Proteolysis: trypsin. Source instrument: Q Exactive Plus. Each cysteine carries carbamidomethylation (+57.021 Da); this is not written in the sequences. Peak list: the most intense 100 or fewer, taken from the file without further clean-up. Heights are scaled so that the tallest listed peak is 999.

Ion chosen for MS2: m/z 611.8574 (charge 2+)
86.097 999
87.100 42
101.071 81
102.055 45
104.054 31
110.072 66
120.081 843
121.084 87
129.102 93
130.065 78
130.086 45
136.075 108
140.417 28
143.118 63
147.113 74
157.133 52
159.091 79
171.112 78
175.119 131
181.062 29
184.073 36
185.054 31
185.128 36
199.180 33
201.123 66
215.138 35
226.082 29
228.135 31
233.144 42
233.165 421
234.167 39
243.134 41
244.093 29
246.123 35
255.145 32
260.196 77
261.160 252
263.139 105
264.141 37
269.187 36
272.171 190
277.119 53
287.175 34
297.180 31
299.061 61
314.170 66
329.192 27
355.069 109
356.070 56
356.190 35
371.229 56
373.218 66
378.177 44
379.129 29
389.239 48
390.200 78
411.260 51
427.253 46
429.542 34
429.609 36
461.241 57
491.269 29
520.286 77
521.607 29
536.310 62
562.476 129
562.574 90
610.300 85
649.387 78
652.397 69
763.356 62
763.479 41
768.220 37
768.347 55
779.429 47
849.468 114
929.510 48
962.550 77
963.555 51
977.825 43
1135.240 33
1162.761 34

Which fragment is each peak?
147.113  y1 +K
260.196  y2 +L
389.239  y3 +E
536.310  y4 +F
649.387  y5 +L
849.468  y7 +AE
962.550  y8 +L
261.160  b2 +LF
129.102  y1-H2O
130.086  y1-NH3
371.229  y3-H2O
233.165  a2
157.133  int LA-CO
185.128  int LA
215.138  int EL-CO
243.134  int EL
277.119  int FE
314.170  int LAE
390.200  int ELF
427.253  int LAEL
461.241  int FLAE
86.097  Imm-L/I
102.055  Imm-E
120.081  Imm-F
87.100  Imm-L/I isotope
121.084  Imm-F isotope
234.167  a2 isotope
963.555  y8 isotope

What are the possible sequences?
1. LFLAELFELK [99%]

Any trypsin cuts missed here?
None present.